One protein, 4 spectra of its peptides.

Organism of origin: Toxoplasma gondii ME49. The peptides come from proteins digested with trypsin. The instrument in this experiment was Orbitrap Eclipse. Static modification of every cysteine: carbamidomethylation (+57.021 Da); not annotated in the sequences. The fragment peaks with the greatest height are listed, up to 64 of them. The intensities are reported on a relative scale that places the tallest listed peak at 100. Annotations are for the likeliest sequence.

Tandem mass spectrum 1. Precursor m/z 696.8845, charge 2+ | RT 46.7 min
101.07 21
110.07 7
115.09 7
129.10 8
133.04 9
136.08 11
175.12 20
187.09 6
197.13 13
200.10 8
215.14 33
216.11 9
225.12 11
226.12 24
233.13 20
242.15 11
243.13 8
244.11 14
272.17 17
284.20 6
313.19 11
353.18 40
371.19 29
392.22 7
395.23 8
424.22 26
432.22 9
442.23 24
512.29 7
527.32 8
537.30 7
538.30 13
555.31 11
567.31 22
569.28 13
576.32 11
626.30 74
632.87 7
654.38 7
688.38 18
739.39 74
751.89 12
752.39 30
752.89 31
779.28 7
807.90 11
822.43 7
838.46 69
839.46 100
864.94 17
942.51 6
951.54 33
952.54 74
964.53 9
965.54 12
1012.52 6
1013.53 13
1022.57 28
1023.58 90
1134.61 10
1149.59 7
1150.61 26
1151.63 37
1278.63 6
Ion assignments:
- 175.12: y1 +R
- 432.22: y3 +QE
- 569.28: y4 +H
- 626.30: y5 +G
- 739.39: y6 +L
- 838.46: y7 +V
- 951.54: y8 +L
- 1022.57: y9 +A
- 243.13: b2 +EL
- 371.19: b3 +Q
- 442.23: b4 +A
- 555.31: b5 +L
- 654.38: b6 +V
- 567.31: y10-NH3^2
- 225.12: b2-H2O
- 353.18: b3-H2O
- 424.22: b4-H2O
- 537.30: b5-H2O
- 215.14: a2
- 527.32: a5
- 688.38: precursor-NH3^2
- 200.10: internal QA
- 242.15: internal LQ
- 284.20: internal ALV
- 313.19: internal LQA
- 101.07: imm. Q
- 110.07: imm. H
Match: ELQALVLGHQER
Estimated confidence: confident, 99%

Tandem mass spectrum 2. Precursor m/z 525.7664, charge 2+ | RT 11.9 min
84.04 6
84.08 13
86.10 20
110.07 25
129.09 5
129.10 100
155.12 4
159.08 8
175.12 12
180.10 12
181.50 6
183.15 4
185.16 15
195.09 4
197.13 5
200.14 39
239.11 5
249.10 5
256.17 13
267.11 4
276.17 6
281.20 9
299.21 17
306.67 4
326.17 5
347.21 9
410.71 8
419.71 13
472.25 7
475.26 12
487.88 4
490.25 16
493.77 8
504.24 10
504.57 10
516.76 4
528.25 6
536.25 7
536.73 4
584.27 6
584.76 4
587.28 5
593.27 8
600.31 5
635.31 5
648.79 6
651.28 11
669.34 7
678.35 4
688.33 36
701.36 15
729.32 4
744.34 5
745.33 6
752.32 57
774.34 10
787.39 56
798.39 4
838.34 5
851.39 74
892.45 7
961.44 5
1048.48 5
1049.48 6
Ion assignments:
- 175.12: y1 +R
- 536.25: y4 +DM(+15.99)V
- 651.28: y5 +D
- 752.32: y6 +T
- 851.39: y7 +V
- 490.25: y8^2 +K
- 200.14: b2 +AK
- 299.21: b3 +V
- 472.25: y4-CH4SO
- 587.28: y5-CH4SO
- 688.33: y6-CH4SO
- 787.39: y7-CH4SO
- 281.20: b3-H2O
- 493.77: precursor-CH4SO^2
- 516.76: precursor-H2O^2
- 84.08: imm. K-NH3
Match: AKVTDDM(+15.99)VR
Estimated confidence: confident, 99%

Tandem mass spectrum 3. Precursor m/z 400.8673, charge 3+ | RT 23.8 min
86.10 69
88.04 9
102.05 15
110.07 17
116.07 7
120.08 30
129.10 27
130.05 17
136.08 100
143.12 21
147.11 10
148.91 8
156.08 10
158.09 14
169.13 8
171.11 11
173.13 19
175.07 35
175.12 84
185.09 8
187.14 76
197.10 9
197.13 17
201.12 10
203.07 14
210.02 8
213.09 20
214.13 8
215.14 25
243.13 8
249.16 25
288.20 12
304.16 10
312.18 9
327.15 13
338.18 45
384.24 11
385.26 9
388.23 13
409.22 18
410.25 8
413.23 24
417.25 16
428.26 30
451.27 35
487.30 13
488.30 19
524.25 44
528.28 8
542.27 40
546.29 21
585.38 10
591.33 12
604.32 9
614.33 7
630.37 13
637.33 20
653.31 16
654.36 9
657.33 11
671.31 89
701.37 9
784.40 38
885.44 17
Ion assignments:
- 175.12: y1 +R
- 312.18: y2 +H
- 413.23: y3 +T
- 542.27: y4 +E
- 671.31: y5 +E
- 784.40: y6 +L
- 885.44: y7 +T
- 203.07: b2 +DS
- 158.09: y1-NH3
- 653.31: y5-H2O
- 327.15: y5-H2O^2
- 88.04: a1
- 175.07: a2
- 86.10: imm. L/I
- 102.05: imm. E
- 110.07: imm. H
Match: DSLTLEETHR
Estimated confidence: confident, 99%

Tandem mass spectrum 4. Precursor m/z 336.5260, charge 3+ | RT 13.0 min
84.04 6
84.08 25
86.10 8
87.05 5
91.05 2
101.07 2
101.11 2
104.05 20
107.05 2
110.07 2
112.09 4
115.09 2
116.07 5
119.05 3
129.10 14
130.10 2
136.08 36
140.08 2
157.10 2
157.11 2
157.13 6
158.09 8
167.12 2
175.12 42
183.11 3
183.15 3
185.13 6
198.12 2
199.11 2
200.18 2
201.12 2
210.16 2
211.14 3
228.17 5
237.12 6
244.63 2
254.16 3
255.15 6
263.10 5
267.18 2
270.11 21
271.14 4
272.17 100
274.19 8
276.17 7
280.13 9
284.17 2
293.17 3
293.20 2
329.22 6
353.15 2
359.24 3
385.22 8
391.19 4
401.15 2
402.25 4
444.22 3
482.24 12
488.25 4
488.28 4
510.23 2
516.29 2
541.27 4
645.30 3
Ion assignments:
- 175.12: y1 +R
- 274.19: y2 +V
- 402.25: y3 +Q
- 516.29: y4 +N
- 228.17: b2 +KV
- 329.22: b3 +T
- 157.11: y1-H2O
- 158.09: y1-NH3
- 385.22: y3-NH3
- 210.16: b2-H2O
- 211.14: b2-NH3
- 101.11: a1
- 200.18: a2
- 84.04: imm. Q-NH3
- 84.08: imm. K-NH3
- 87.05: imm. N
- 101.07: imm. Q
- 112.09: imm. R-NH3
- 136.08: imm. Y
Match: KVTYNQVR
Estimated confidence: confident, 99%

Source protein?
Tryptophan--tRNA ligase, cytoplasmic (TGME49_288360, A0A125YPR4).

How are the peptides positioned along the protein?
DSLTLEETHR (423-432), KVTYNQVR (473-480), ELQALVLGHQER (653-664), AKVTDDMVR (666-674).

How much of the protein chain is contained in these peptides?
The peptides cover 39 of the 689 residues, i.e. 6%.